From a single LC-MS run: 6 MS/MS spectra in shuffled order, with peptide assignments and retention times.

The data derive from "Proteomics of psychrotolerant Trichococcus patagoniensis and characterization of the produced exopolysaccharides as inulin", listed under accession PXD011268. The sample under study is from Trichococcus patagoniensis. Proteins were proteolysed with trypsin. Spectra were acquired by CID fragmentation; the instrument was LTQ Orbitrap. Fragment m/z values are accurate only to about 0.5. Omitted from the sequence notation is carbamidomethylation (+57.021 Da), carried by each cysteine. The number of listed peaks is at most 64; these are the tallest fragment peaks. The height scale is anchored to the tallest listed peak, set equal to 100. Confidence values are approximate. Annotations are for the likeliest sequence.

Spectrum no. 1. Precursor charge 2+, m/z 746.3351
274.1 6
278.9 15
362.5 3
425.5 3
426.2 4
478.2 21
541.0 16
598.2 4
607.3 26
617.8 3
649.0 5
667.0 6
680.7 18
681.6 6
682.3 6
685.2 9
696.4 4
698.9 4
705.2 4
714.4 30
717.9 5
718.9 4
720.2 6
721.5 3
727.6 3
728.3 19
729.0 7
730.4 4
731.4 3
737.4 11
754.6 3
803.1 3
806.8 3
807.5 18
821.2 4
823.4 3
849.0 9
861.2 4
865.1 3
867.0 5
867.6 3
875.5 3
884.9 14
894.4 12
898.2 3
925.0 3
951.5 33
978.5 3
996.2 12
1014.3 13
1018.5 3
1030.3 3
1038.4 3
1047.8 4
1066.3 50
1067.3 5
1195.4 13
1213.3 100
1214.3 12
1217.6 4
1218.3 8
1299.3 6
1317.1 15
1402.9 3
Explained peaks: 274.1 (y2), 478.2 (y4), 720.2 (y6), 807.5 (y7), 894.4 (y8), 951.5 (y9), 1066.3 (y10), 1213.3 (y11), 680.7 (y12++), 278.9 (b2), 426.2 (b3), 541.0 (b4), 685.2 (b6), 1014.3 (b9), 1218.3 (b11), 1195.4 (y11-H2O), 667.0 (b6-H2O), 996.2 (b9-H2O), 1299.3 (b12-H2O), 607.3 (y5 or y11++), 737.4 (precursor-H2O++), 1067.3 (y10 isotope), 1214.3 (y11 isotope)
Hits:
#1 MM(+15.99)FDGSSIEGFVR - fairly high
#2 M(+15.99)MFDGSSIEGFVR - very low
These differ only in where the modification sits.
tR = 38.5 min

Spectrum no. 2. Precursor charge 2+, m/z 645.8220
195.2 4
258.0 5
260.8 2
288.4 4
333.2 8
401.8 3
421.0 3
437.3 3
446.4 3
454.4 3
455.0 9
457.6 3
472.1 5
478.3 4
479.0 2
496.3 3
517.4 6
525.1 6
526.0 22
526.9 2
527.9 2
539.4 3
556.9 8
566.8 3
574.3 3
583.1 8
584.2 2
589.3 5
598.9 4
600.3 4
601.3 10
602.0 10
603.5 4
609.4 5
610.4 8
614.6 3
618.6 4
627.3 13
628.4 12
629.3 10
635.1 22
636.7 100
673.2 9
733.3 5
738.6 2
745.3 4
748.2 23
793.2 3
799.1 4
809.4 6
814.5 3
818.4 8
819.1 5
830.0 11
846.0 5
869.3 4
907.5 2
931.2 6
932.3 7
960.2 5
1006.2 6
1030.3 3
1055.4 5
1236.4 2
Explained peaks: 635.1 (y6), 748.2 (y7), 819.1 (y8), 932.3 (y9), 258.0 (b2), 472.1 (b4), 455.0 (b4-NH3), 525.1 (b5-H2O), 526.0 (b5-NH3), 1055.4 (b10-H2O), 636.7 (precursor-H2O++), 526.9 (b5-NH3 isotope)
Hits:
#1 QETLALGNMDAK - high
tR = 26.1 min

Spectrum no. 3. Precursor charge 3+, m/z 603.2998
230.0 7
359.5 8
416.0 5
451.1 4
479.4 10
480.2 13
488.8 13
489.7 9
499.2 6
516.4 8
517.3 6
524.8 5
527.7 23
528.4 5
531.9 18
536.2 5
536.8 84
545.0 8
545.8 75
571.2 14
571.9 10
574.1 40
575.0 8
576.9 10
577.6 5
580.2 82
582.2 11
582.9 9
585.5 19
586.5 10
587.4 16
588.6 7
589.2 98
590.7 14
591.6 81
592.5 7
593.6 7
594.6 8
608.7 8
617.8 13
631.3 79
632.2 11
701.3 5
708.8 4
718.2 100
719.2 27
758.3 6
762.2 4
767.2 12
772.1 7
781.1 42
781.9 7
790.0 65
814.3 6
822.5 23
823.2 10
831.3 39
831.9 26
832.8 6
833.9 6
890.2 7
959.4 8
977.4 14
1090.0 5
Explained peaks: 631.3 (y6), 718.2 (y7), 790.0 (y16++), 230.0 (b2), 762.2 (b7), 890.2 (b9), 977.4 (b10), 545.8 (b11++), 589.2 (b12++), 767.2 (b16++), 499.2 (y4-H2O), 701.3 (y7-NH3), 814.3 (y8-NH3), 959.4 (b10-H2O), 480.2 (b10-H2O++), 536.8 (b11-H2O++), 580.2 (b12-H2O++), 758.3 (b16-H2O++), 822.5 (b17-H2O++), 574.1 (y5 or b5), 608.7 (b13-H2O++ or y13-H2O++), 617.8 (y13++ or b13++), 831.3 (y8 or b17++), 632.2 (y6 isotope), 719.2 (y7 isotope)
Hits:
#1 TQSEKSTAGSLSGGNQQK - high
tR = 8.2 min

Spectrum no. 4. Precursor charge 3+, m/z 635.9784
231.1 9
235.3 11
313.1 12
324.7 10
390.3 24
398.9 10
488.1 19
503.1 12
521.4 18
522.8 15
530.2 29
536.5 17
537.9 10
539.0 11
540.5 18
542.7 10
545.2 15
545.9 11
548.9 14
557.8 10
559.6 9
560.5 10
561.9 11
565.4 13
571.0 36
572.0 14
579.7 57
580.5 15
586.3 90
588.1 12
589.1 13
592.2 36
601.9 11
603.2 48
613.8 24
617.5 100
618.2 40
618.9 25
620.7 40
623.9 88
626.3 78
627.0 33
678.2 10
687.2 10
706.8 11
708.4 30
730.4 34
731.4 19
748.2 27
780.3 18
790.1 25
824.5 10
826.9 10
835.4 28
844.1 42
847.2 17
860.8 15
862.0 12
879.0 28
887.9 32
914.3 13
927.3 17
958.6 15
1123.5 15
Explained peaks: 748.2 (y7), 847.2 (y8), 545.2 (y10++), 589.1 (y11++), 860.8 (y16++), 730.4 (b7), 530.2 (b10++), 579.7 (b11++), 708.4 (b13++), 780.3 (b15++), 844.1 (b16++), 887.9 (b17++), 592.2 (b17+++), 835.4 (b16-H2O++), 731.4 (b7 isotope)
Hits:
#1 EGKAEQSSQNVEKGSQSI - high
tR = 12.7 min

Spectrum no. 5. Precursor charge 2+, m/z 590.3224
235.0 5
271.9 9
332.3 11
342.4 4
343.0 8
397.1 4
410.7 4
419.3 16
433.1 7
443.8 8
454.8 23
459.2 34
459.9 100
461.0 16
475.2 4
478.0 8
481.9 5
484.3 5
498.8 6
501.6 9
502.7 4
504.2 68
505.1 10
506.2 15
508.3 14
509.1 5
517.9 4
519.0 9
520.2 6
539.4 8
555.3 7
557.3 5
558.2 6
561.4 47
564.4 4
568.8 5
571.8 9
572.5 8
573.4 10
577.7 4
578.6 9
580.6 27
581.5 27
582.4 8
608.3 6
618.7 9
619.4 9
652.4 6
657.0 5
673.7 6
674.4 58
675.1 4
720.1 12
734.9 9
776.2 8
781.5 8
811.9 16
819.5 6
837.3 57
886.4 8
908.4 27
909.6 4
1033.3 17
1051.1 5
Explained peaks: 332.3 (y3), 459.9 (y4), 561.4 (y5), 674.4 (y6), 837.3 (y7), 419.3 (y7++), 908.4 (y8), 454.8 (y8++), 504.2 (y9++), 271.9 (b3), 343.0 (b4), 506.2 (b5), 619.4 (b6), 720.1 (b7), 1033.3 (b10), 581.5 (precursor-H2O++), 461.0 (y4 isotope), 909.6 (y8 isotope)
Hits:
#1 GDVAYITKGQK - high
tR = 14.3 min

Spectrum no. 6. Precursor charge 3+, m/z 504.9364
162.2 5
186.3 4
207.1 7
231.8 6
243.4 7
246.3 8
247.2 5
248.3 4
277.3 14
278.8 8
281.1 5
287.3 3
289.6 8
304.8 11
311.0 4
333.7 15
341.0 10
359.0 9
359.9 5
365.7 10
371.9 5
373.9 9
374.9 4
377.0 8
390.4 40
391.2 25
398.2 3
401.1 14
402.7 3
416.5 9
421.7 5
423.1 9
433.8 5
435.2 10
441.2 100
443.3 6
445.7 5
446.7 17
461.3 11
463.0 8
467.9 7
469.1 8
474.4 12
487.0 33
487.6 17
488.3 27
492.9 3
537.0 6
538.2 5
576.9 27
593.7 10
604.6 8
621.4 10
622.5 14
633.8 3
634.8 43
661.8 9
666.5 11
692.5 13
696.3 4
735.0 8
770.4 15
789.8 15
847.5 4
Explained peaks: 246.3 (y2), 474.4 (y4), 621.4 (y5), 847.5 (y7), 666.5 (b5), 333.7 (b5++), 390.4 (b6++), 576.9 (b9++), 634.8 (b10++)
Hits:
#1 NREHEILFIDAR - high
tR = 29.4 min